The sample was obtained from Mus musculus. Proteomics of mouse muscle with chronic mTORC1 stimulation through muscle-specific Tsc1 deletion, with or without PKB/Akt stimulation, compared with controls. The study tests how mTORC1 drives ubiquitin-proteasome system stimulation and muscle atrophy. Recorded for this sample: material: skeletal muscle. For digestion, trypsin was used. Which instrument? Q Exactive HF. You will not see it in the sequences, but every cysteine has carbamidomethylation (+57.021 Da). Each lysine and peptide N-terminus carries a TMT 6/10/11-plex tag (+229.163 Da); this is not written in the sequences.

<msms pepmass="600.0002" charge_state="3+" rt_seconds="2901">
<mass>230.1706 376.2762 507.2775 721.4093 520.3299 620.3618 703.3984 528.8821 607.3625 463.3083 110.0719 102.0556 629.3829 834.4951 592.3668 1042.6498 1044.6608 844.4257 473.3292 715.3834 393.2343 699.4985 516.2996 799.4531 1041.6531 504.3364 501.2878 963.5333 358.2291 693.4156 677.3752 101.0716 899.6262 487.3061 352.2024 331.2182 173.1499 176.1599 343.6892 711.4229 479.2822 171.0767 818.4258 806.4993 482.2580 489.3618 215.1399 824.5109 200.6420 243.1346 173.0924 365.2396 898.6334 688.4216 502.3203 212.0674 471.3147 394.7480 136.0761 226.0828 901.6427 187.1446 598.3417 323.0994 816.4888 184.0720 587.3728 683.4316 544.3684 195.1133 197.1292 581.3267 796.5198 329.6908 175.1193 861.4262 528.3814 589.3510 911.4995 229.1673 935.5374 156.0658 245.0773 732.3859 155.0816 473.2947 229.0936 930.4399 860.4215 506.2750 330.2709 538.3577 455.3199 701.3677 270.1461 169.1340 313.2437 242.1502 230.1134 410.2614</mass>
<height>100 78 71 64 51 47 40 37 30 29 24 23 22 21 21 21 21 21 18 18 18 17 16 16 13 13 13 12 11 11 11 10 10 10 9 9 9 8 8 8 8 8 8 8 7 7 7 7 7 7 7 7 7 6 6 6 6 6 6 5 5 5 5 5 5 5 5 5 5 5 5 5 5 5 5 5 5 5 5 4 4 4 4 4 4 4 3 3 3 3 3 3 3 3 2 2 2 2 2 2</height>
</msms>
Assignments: 230.1706 = cleaved tag; 376.2762 = y1; 507.2775 = b2; 721.4093 = b4; 520.3299 = y3; 620.3618 = b3; 703.3984 = b4-H2O; 607.3625 = y4; 463.3083 = y2; 102.0556 = immonium E; 834.4951 = b5; 592.3668 = a3; 393.2343 = b1; 963.5333 = b6; 693.4156 = a4; 352.2024 = y5-H2O²⁺; 479.2822 = a2; 818.4258 = y6-NH3; 806.4993 = a5; 215.1399 = int(LT); 243.1346 = int(LE); 365.2396 = a1; 502.3203 = y3-H2O; 136.0761 = immonium Y; 187.1446 = int(LT-CO); 816.4888 = b5-H2O; 197.1292 = int(LT-H2O); 589.3510 = y4-H2O; 935.5374 = a6; 229.0936 = int(NN)
Rank 1: YNLTLENNSGSK
Posterior probability: 99%
Lower-ranked matches: n/a
PTMs: only the fixed ones
Elemental formula: C72[13C]8H130N18[15N]2O26
Calculated mass: 1796.9674 Da
Error: +6.3 ppm
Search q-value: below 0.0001
Protein: Titin (Ttn, A2ASS6)
Location: 26965-26976
Organism: Mus musculus
Neutral mass: 1796.979 Da
Order not fixed by the main ion series: none